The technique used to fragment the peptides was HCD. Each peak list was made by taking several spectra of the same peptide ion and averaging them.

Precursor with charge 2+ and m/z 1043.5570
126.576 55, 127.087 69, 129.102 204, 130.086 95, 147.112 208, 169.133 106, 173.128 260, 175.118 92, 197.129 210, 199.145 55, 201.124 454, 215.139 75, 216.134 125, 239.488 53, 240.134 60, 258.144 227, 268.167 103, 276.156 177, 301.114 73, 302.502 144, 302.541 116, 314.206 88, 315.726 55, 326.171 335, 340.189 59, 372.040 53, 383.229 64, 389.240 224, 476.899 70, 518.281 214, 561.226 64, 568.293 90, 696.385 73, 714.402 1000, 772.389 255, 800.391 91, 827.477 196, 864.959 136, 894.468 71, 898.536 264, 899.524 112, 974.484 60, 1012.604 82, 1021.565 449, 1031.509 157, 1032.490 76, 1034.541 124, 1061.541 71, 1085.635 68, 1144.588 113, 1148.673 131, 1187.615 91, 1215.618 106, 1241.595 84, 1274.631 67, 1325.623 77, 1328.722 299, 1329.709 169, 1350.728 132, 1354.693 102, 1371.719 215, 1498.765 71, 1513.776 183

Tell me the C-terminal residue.
Lysine [K].

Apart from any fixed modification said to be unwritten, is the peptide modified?
Yes, it carries carboxylation on K5.

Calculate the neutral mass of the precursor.
Take the m/z, subtract 1.00728, multiply what remains by 2, and you get 2085.099 Da.

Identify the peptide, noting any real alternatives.
SIISK[+43.9898]YSDHIALPVEIEK (99%)

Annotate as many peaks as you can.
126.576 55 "unassigned", 127.087 69 "unassigned", 129.102 204 "y1-H2O", 130.086 95 "y1-NH3", 147.112 208 "y1", 169.133 106 "int. PV-CO", 173.128 260 "a2", 175.118 92 "unassigned", 197.129 210 "int. PV", 199.145 55 "unassigned", 201.124 454 "b2", 215.139 75 "unassigned", 216.134 125 "unassigned", 239.488 53 "unassigned", 240.134 60 "unassigned", 258.144 227 "y2-H2O", 268.167 103 "unassigned", 276.156 177 "y2", 301.114 73 "unassigned", 302.502 144 "unassigned", 302.541 116 "unassigned", 314.206 88 "b3", 315.726 55 "unassigned", 326.171 335 "int. PVE", 340.189 59 "unassigned", 372.040 53 "unassigned", 383.229 64 "b4-H2O", 389.240 224 "y3", 476.899 70 "unassigned", 518.281 214 "y4", 561.226 64 "unassigned", 568.293 90 "int. PVEIE", 696.385 73 "y6-H2O", 714.402 1000 "y6", 772.389 255 "unassigned", 800.391 91 "unassigned", 827.477 196 "y7", 864.959 136 "unassigned", 894.468 71 "unassigned", 898.536 264 "y8", 899.524 112 "y8 M+1", 974.484 60 "unassigned", 1012.604 82 "unassigned", 1021.565 449 "unassigned", 1031.509 157 "unassigned", 1032.490 76 "unassigned", 1034.541 124 "precursor-H2O 2+", 1061.541 71 "unassigned", 1085.635 68 "unassigned", 1144.588 113 "unassigned", 1148.673 131 "y10", 1187.615 91 "unassigned", 1215.618 106 "unassigned", 1241.595 84 "unassigned", 1274.631 67 "unassigned", 1325.623 77 "unassigned", 1328.722 299 "unassigned", 1329.709 169 "unassigned", 1350.728 132 "y12", 1354.693 102 "b12-H2O", 1371.719 215 "unassigned", 1498.765 71 "unassigned", 1513.776 183 "y13"

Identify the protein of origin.
Chaperone protein HtpG (htpG, P0A6Z3), residues 195 to 212.

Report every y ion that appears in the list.
y1, y2, y3, y4, y6, y7, y8, y10, y12 and y13.

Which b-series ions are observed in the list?
b2 and b3.